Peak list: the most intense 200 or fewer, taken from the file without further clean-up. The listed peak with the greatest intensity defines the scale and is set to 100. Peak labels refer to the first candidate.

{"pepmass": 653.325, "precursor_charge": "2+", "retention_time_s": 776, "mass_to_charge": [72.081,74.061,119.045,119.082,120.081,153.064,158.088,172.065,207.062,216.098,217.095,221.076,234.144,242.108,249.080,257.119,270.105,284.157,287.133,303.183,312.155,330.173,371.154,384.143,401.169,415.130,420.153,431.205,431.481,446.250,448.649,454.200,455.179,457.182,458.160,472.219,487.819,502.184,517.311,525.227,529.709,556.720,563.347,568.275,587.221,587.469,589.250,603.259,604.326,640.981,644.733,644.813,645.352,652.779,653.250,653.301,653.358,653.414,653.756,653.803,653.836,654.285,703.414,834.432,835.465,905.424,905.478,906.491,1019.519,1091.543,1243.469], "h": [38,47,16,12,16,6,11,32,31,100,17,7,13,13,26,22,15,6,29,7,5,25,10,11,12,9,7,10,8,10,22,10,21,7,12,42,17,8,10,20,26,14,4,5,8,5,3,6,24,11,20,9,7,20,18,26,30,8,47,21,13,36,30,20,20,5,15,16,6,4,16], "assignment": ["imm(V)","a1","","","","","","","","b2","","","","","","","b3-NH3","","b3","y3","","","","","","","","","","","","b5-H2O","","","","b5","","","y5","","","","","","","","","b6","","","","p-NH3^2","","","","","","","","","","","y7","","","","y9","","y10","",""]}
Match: TNANAMVSTLAGR
Estimated confidence: firm
Competing matches: none found
Explained intensity: 30%
Cleavages seen: 7 of 12
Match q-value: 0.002
Protein: 11S globulin (BOLC1T01059H, A0A3P6F8X0)
Protein positions: 426-438
Taxon: Brassica oleracea
Measured neutral mass: 1304.635 Da
Residues whose order the peaks leave open: T1-N2, V7-S8, T9-L10, A11-R13

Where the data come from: Sample origin: Brassica oleracea var. italica. Sample conditions: material: seedlings. The proteins were cleaved with trypsin. Spectra from 6550 iFunnel Q-TOF LC/MS, fragmentation method HCD.